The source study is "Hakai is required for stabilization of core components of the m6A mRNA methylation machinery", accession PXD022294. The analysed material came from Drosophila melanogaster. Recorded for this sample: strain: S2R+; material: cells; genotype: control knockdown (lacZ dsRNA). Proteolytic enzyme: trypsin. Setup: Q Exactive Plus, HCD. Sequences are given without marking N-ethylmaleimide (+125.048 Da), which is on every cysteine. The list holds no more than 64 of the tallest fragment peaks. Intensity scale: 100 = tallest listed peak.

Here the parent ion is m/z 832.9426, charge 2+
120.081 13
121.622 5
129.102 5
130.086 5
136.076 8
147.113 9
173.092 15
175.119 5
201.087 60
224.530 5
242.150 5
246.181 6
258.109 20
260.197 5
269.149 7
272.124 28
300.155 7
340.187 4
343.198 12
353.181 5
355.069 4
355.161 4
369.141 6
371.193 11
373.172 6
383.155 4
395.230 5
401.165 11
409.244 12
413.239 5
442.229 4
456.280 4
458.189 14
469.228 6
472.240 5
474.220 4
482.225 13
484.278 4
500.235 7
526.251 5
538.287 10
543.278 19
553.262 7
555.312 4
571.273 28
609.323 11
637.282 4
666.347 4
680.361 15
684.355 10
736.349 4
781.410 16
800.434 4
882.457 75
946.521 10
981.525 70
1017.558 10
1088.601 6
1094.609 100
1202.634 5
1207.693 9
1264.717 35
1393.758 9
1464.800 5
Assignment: AEAEGILVTTAAEYVK (secure)
Modifications: none
Molecular formula: C74H121N17O26
Calculated monoisotopic mass: 1663.8669 Da
Mass error: +2.3 ppm
Share of listed intensity explained: 78%
Cleavages seen: 14 of 15
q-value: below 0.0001
Order not shown by the fragments: A1-E2
Identified fragments:
147.113: y1
246.181: y2
409.244: y3
538.287: y4
609.323: y5
680.361: y6
781.410: y7
882.457: y8
981.525: y9
1094.609: y10
1207.693: y11
1264.717: y12
1393.758: y13
1464.800: y14
201.087: b2
272.124: b3
401.165: b4
458.189: b5
571.273: b6
684.355: b7
129.102: y1-18
130.086: y1-17
383.155: b4-18
553.262: b6-18
666.347: b7-18
173.092: a2
373.172: a4
543.278: a6
258.109: internal AEG
300.155: internal EGI
371.193: internal AEGI
413.239: internal EGIL
136.076: imm. Y